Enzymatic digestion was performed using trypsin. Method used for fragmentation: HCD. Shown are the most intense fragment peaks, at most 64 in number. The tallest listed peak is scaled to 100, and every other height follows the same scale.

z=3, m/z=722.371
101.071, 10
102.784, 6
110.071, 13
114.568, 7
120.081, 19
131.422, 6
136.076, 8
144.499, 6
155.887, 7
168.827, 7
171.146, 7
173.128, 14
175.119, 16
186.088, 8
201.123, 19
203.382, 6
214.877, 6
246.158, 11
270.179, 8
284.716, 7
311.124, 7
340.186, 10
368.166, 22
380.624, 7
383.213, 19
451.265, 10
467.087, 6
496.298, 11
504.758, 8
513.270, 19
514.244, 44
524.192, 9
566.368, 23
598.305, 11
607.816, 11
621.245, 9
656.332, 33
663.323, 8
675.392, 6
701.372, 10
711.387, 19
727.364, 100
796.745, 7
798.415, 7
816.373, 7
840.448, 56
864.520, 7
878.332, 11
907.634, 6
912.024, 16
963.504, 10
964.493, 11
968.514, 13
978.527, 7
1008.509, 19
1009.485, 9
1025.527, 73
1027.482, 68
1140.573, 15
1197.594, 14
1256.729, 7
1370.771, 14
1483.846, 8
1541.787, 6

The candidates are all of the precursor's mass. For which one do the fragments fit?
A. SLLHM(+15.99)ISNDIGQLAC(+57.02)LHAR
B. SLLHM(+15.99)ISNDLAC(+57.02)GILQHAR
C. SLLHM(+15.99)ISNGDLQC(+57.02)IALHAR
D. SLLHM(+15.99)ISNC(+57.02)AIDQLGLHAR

A, sequence SLLHM(+15.99)ISNDIGQLAC(+57.02)LHAR.

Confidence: 99%
Assignments: 727.36 [y6] | 1025.53 [y9] | 1027.48 [b9] | 840.45 [y7] | 514.24 [b9²⁺] | 656.33 [y5] | 201.12 [b2] | 383.21 [y3] | 1008.51 [y9-NH3] | 513.27 [y9²⁺] | 711.39 [b6] | 175.12 [y1] | 1140.57 [b10] | 173.13 [a2] | 1197.59 [b11] | 110.07 [Imm-H] | 968.51 [y8] | 246.16 [y2] | 598.31 [b5] | 496.30 [y4] | 101.07 [Imm-Q] | 451.27 [b4] | 1009.49 [b9-H2O] | 504.76 [y9-NH3²⁺] | 663.32 [b12²⁺] | 186.09 [int(GQ)] | 798.42 [b7]